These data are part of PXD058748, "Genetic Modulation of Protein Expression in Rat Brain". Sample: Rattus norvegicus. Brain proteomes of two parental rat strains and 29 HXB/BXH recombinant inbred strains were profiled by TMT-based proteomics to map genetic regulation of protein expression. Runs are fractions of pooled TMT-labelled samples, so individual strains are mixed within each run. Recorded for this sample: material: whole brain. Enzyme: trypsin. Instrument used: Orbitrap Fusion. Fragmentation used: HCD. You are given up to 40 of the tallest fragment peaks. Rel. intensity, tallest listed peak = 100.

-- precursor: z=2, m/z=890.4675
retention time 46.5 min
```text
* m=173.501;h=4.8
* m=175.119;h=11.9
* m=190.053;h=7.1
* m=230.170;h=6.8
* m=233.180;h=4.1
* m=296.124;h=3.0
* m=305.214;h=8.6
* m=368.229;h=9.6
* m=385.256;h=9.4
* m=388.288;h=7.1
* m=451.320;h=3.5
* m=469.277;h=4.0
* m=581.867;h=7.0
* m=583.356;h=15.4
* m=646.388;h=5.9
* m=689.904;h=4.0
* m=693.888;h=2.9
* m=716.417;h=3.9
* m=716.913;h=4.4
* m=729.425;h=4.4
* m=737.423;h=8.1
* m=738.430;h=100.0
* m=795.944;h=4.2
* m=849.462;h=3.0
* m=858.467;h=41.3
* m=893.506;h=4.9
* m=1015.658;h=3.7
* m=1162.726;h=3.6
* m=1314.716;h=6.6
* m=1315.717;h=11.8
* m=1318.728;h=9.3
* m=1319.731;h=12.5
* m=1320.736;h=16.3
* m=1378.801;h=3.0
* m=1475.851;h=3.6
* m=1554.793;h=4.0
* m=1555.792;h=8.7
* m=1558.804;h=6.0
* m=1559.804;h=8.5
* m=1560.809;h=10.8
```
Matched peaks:
175.119	y1 +R
385.256	y3 +PL
583.356	y5 +PT
1015.658	y6 +K[TMTpro]
1162.726	y7 +F
581.867	y7²⁺
646.388	y8²⁺ +E
1378.801	y9 +S
689.904	y9²⁺
1475.851	y10 +P
738.430	y10²⁺
795.944	y11²⁺ +D
190.053	b1 +[Acetyl]-M[Oxidation]
368.229	y3-NH3
469.277	y4-NH3
729.425	y10-H2O²⁺
858.467	precursor-CH4SO²⁺
893.506	int PSEFK[TMTpro]
305.214	cleaved tag
Matches: {"[Acetyl]-M[Oxidation]DPSEFK[TMTpro]PTPLR": 0.99}
Modifications: acetylation on the N-terminus, oxidation on M1 and a TMTpro tag on K7
Elemental formula: C73[13C]7H127N17[15N]2O24S
Bond coverage: 9 of 11
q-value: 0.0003
Taxon: Rattus norvegicus
Precursor neutral mass: 1778.920 Da